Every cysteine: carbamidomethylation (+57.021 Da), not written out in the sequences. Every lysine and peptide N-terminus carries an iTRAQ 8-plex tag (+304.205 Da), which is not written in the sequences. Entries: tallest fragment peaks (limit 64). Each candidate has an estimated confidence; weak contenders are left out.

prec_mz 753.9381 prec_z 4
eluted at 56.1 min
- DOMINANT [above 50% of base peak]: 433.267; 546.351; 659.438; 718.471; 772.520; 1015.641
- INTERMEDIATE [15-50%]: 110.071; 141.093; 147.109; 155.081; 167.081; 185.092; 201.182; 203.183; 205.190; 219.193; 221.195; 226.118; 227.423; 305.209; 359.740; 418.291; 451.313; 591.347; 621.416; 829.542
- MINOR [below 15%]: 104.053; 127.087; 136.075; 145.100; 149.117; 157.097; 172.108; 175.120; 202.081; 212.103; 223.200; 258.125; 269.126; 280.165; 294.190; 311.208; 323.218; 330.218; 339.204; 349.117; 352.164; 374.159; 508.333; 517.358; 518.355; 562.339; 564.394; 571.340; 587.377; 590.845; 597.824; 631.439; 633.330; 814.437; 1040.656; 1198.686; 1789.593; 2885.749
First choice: QILLGPNTGLSGGM[Oxidation]PGALPSLPGKI
Probability: 90%
Modifications: oxidation on M14
Theoretical neutral mass: 3011.7303 Da
Share of listed intensity explained: 61%
Cleavages seen: 11 of 24
Species: Capra hircus
Measured neutral mass: 3011.723 Da
Order taken from the database: P6-N7, T8-G9, L10-L18, P19-L21, K24-I25
Annotation: y2 = 564.394, y3 = 621.416, y3(2+) = 311.208, y4 = 718.471, y4(2+) = 359.740, y7 = 1015.641, y7(2+) = 508.333, b1 = 433.267, b2 = 546.351, b3 = 659.438, b4 = 772.520, b5 = 829.542, b7 = 1040.656, b9 = 1198.686, a2 = 518.355, a3 = 631.439, int GP-CO = 127.087, int GP = 155.081, int PS-CO = 157.097, int PS-H2O = 167.081, int PS = 185.092, int SGG = 202.081, int PN = 212.103, int PGA = 226.118, int SGGM[Oxidation] = 349.117, int PGK = 587.377, immonium M = 104.053, whole tag = 305.209

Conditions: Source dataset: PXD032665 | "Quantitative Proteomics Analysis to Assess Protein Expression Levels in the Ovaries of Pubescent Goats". organism=Capra hircus. Sample details: strain: Anhui white goat; material: ovary; itraq mix: prepubertal and pubertal ovaries. The proteins were cleaved with trypsin. Mass spectrometer: Q Exactive HF.